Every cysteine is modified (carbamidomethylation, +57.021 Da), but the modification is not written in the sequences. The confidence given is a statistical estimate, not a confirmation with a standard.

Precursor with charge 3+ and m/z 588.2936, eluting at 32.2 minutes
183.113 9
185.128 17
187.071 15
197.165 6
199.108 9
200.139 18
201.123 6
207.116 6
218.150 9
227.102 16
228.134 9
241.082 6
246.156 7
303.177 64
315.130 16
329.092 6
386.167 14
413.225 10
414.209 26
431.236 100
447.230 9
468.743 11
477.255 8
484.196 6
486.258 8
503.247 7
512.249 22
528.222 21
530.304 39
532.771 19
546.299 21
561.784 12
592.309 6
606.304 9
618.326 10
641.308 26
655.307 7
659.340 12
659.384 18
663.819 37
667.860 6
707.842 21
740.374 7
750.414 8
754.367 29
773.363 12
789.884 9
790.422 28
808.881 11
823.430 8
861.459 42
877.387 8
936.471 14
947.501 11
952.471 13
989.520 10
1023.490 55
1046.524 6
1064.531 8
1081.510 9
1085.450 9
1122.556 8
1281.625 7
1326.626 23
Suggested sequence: QGCT(-18.01)VIVPYREEMAK
Reliability: probable, 90%
Formula: C76H123N21O23S2
Calculated monoisotopic mass: 1761.8542 Da
Bond coverage: 7 of 14
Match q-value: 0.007
From protein: NADH dehydrogenase (Ubiquinone)-like protein (CTHT_0048740, G0SB35)
Location: 73-87
Organism: Chaetomium thermophilum
Order not shown by the fragments: Q1-T4, P8-E12
Peak labels:
1023.49 y8
641.31 b6
512.25 y8^2
528.22 b5
707.84 b12^2
200.14 y2-H2O
659.34 y11-NH3^2
773.36 b13^2
561.78 y9^2
808.88 b14^2
618.33 y10^2
218.15 y2
1122.56 y9
740.37 b7
503.25 y8-H2O^2
667.86 y11^2
329.09 b3-NH3
201.12 y2-NH3

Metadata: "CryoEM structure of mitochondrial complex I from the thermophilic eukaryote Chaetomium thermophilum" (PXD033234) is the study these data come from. Species sampled: Thermochaetoides thermophila. Mitochondrial complex I was purified from the thermophilic fungus Chaetomium thermophilum for a cryo-EM structure study. A single proteomic run checks the protein composition of the purified complex. Conditions of this sample: material: purified mitochondrial complex I. Proteolysis: trypsin. These are HCD spectra acquired on Orbitrap Fusion Lumos.